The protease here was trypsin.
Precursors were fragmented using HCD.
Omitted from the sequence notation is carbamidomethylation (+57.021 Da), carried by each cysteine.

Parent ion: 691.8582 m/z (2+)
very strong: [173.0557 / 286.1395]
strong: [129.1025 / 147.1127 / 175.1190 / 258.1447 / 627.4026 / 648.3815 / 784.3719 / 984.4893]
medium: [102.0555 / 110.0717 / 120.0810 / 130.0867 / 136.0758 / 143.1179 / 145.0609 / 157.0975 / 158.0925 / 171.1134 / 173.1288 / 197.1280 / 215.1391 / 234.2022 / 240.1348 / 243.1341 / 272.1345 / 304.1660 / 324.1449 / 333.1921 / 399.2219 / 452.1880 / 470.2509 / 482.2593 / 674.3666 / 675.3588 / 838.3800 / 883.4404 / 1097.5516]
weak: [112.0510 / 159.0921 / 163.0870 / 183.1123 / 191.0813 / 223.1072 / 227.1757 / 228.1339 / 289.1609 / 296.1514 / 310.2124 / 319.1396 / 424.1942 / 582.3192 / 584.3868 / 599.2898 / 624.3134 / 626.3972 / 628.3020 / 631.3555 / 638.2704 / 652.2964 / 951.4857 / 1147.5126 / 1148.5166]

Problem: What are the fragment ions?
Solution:
y1 147.1127
y2 333.1921
y3 470.2509
y4 599.2898
y6 784.3719
y7 883.4404
y8 984.4893
b1 173.0557
b2 286.1395
b3 399.2219
y1-H2O 129.1025
y1-NH3 130.0867
b4-H2O 482.2593
a1 145.0609
a2 258.1447
int(VG) 157.0975
int(LT-H2O) 197.1280
int(LT) 215.1391
int(LL) 227.1757
int(HW-CO) 296.1514
int(HW) 324.1449
int(GQEH) 452.1880
imm. E 102.0555
imm. H 110.0717
imm. W 159.0921

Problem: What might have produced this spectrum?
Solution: (carb)-ELLTVGQEHWK
Confidence: confident

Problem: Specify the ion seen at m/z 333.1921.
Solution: That peak, m/z 333.1921, is y2: the last 2 residues (WK), charge 1+.

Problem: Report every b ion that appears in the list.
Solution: b1, b2 and b3.

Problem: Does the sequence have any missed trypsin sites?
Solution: The peptide contains none.

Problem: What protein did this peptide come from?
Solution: Sorting nexin-9 (SNX9, Q9Y5X1), residues 415 to 425.